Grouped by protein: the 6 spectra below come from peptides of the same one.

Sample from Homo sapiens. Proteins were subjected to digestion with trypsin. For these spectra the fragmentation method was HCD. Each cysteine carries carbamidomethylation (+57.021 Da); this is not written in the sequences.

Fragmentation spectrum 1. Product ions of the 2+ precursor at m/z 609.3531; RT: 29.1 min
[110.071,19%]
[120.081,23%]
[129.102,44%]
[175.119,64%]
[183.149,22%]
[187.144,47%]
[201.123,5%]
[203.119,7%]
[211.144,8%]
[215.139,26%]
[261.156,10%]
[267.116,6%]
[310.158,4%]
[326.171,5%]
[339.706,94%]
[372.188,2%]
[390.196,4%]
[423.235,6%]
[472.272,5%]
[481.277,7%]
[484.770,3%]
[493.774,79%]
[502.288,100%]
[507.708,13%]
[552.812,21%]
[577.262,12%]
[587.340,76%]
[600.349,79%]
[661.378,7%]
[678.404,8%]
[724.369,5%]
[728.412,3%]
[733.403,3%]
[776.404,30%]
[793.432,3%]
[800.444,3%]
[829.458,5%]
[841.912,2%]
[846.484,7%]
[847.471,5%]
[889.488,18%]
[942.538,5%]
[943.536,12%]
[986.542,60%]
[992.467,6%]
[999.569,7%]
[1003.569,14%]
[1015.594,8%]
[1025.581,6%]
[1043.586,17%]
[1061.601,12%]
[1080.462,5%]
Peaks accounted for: 120.081 Imm-F; 175.119 y1+; 183.149 internal-PI-CO; 187.144 a2+; 211.144 internal-PI; 215.139 b2+; 326.171 internal-PID; 339.706 y5++; 423.235 y3+; 493.774 y8-NH3++; 502.288 y8++; 552.812 y9++; 600.349 p-H2O++; 661.378 y5-NH3+; 678.404 y5+; 728.412 internal-PIDRVF; 776.404 y6-NH3+; 793.432 y6+; 889.488 y7-NH3+; 942.538 b8+; 986.542 y8-NH3+; 1003.569 y8+; 1015.594 a9+; 1025.581 b9-H2O+; 1043.586 b9+
Top candidate: LTPIDRVFTR, probability 99%

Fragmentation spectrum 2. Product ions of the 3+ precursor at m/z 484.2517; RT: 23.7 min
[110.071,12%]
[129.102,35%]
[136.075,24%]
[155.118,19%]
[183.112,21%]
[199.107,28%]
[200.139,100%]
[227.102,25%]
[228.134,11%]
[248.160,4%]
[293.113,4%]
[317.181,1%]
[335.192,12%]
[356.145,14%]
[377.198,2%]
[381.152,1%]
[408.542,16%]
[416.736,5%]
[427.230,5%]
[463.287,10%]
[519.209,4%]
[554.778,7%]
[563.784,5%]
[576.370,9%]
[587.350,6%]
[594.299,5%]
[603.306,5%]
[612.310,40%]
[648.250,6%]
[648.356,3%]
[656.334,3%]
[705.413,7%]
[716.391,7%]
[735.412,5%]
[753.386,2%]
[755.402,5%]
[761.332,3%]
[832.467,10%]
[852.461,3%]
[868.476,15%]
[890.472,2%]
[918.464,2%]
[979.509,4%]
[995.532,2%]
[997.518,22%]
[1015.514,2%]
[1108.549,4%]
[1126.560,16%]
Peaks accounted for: 129.102 y1-H2O+; 136.075 Imm-Y; 199.107 internal-PE-CO; 200.139 a2+; 227.102 internal-PE; 228.134 b2+; 248.160 y2+; 293.113 internal-EY; 317.181 y3-H2O+; 335.192 y3+; 356.145 internal-PEE; 408.542 y10+++; 463.287 y4+; 519.209 internal-PEEY; 554.778 y9-H2O++; 563.784 y9++; 576.370 y5+; 603.306 y10-H2O++; 612.310 y10++; 648.250 internal-PEEYE; 705.413 y6+; 761.332 internal-PEEYEL; 868.476 y7+; 979.509 y8-H2O+; 997.518 y8+; 1108.549 y9-H2O+; 1126.560 y9+
Top candidate: NLPEEYELKSTK, probability 99%

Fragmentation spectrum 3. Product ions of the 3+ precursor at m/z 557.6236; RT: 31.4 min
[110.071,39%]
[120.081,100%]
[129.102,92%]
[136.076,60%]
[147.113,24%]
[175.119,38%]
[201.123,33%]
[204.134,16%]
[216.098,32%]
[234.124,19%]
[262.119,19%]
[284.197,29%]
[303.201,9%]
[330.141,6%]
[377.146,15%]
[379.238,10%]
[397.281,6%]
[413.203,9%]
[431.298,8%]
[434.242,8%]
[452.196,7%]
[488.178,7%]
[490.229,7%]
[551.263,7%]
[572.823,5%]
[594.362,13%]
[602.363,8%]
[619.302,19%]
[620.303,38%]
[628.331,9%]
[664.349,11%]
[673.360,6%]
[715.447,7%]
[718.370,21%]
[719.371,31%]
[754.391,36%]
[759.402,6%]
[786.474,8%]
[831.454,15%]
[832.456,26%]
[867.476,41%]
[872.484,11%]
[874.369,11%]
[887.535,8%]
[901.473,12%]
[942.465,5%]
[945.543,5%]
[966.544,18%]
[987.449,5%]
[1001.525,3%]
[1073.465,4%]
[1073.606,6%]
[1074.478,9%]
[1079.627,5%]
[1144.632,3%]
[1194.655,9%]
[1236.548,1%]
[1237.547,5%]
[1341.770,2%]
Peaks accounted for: 120.081 Imm-F; 129.102 y1-H2O+; 136.076 Imm-Y; 147.113 y1+; 204.134 y2+; 216.098 b2+; 234.124 internal-NF-CO; 262.119 internal-NF; 303.201 y3+; 330.141 b3+; 377.146 internal-NFD; 431.298 y4+; 434.242 y7++; 452.196 internal-CYK; 490.229 internal-NFDL; 551.263 internal-CYKV; 594.362 y5+; 754.391 y6+; 867.476 y7+; 966.544 y8+; 1079.627 y9+; 1194.655 y10+
Top candidate: SQNFDLVICYKVGK, probability 99%

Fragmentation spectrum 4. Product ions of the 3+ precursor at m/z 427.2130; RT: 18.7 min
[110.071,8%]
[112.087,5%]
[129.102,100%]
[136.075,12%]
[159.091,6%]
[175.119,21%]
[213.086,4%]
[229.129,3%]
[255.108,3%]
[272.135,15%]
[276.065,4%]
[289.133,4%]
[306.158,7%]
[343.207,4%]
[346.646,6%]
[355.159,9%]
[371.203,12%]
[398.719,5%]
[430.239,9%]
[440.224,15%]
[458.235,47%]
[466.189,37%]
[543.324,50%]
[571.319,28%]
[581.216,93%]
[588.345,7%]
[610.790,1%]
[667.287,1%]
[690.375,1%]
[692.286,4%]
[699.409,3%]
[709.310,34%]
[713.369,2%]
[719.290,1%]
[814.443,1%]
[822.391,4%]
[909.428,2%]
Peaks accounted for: 112.087 Imm-R-NH3; 175.119 y1+; 255.108 b2-NH3+; 272.135 b2+; 276.065 internal-DC; 289.133 y2-NH3+; 306.158 y2+; 343.207 a3+; 346.646 y5-NH3++; 355.159 y5++; 371.203 b3+; 398.719 b7-H2O++; 430.239 a4+; 440.224 b4-H2O+; 458.235 b4+; 466.189 y3+; 543.324 a5+; 571.319 b5+; 581.216 y4+; 692.286 y5-NH3+; 699.409 b6+; 709.310 y5+; 814.443 b7+; 822.391 y6+; 909.428 y7+
Top candidate: RDVSLKDCMR, probability 99%

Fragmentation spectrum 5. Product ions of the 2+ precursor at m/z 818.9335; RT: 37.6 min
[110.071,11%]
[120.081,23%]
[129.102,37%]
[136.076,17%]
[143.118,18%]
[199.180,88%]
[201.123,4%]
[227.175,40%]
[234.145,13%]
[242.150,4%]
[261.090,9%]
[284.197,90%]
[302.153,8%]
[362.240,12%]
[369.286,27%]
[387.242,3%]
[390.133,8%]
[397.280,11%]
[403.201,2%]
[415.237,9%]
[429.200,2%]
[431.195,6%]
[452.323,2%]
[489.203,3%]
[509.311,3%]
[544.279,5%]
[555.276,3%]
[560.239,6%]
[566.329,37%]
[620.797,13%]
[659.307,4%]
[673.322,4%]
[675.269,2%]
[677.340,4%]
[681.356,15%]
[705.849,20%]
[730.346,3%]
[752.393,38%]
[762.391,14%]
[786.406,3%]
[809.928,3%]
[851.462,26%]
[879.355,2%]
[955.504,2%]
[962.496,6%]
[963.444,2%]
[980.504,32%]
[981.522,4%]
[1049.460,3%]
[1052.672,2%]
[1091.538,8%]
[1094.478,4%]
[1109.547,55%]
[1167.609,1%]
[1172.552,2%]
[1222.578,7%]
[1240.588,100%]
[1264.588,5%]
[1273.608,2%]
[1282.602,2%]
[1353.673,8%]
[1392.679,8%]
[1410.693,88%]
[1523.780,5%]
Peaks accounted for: 120.081 Imm-F; 129.102 y1-H2O+; 199.180 a2+; 227.175 b2+; 234.145 y2+; 261.090 internal-ME; 284.197 b3+; 302.153 internal-GIM; 362.240 y3+; 369.286 a4+; 390.133 internal-MEE; 397.280 b4+; 415.237 internal-IGIM; 429.200 internal-EEVA; 431.195 internal-GIME; 489.203 internal-MEEV; 509.311 y4+; 555.276 y10++; 566.329 y5+; 620.797 y11++; 677.340 y12++; 681.356 y6+; 705.849 y13++; 752.393 y7+; 762.391 y14++; 786.406 b7+; 809.928 p-H2O++; 851.462 y8+; 962.496 y9-H2O+; 980.504 y9+; 1091.538 y10-H2O+; 1109.547 y10+; 1222.578 y11-H2O+; 1240.588 y11+; 1353.673 y12+; 1392.679 y13-H2O+; 1410.693 y13+; 1523.780 y14+
Top candidate: IIGIMEEVADGFKSK, probability 99%

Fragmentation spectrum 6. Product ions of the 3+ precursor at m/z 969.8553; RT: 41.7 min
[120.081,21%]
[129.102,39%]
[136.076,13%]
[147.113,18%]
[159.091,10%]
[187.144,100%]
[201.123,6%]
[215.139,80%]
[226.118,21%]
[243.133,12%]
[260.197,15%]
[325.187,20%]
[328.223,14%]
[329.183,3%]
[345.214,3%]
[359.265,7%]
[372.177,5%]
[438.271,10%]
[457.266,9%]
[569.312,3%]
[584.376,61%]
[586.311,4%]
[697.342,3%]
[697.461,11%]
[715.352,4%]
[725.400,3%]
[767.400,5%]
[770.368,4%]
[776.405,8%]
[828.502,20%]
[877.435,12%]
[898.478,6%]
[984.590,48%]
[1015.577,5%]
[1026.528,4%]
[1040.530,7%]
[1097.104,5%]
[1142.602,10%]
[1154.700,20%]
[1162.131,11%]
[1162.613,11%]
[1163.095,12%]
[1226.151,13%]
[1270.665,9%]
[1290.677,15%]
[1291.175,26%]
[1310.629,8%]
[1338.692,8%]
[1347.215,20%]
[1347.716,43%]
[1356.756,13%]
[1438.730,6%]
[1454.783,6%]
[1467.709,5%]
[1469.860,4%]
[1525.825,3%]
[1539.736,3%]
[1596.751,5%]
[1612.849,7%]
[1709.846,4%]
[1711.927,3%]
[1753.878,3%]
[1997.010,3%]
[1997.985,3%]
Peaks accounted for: 120.081 Imm-F; 129.102 y1-H2O+; 136.076 Imm-Y; 147.113 y1+; 187.144 a2+; 201.123 internal-LS; 215.139 b2+; 226.118 internal-PQ; 243.133 internal-LE; 260.197 y2+; 325.187 internal-PQV; 328.223 b3+; 359.265 y3+; 372.177 internal-LEE; 438.271 internal-LPQV; 457.266 b4+; 584.376 y5+; 586.311 b5+; 697.342 b6-H2O+; 697.461 y6+; 715.352 b6+; 767.400 b12-H2O++; 776.405 b12++; 828.502 y7+; 877.435 b14++; 898.478 y23+++; 984.590 y9+; 1015.577 y18++; 1040.530 b18++; 1097.104 y19++; 1154.700 y11+; 1226.151 y21++; 1290.677 y22++; 1291.175 y22++ isotope; 1310.629 b10+; 1338.692 y23-NH3++; 1347.215 y23++; 1347.716 y23++ isotope; 1356.756 y13+; 1438.730 b11+; 1753.878 b14+
Top candidate: TLLEEEYFREKLSDGIGVMLPQVLK, probability 99%

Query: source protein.
DNA mismatch repair protein Msh6 (MSH6, P52701).

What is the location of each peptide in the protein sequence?
SQNFDLVICYKVGK (418-431), TLLEEEYFREKLSDGIGVMLPQVLK (636-660), IIGIMEEVADGFKSK (871-885), NLPEEYELKSTK (989-1000), RDVSLKDCMR (1025-1034), LTPIDRVFTR (1167-1176).

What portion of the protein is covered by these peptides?
Coverage 6% (86/1360 residues).